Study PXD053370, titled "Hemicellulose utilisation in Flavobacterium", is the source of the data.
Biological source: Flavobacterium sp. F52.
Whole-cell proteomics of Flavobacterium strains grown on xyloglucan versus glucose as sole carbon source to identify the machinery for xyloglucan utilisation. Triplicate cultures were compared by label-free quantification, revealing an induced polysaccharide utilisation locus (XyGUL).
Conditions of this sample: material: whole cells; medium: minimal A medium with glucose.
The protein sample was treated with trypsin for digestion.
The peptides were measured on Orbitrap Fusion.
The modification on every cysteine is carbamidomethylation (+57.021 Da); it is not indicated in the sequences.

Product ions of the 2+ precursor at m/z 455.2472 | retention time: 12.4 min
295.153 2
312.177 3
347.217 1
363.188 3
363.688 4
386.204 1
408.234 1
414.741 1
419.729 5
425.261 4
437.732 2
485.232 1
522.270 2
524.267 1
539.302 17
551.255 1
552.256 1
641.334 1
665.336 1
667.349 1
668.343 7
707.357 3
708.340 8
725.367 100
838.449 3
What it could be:
#1 AIGENIHR 0.99
PTMs: none
Chemical formula: C38H64N14O12
Bond coverage: 6 of 7
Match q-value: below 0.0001
Neutral mass: 908.480 Da
Fragment assignments:
  295.153 y2-NH3
  312.177 y2
  363.188 y6(2+)
  408.234 y3-NH3
  419.729 y7(2+)
  425.261 y3
  485.232 b5
  539.302 y4
  668.343 y5
  707.357 y6-H2O
  708.340 y6-NH3
  725.367 y6
  838.449 y7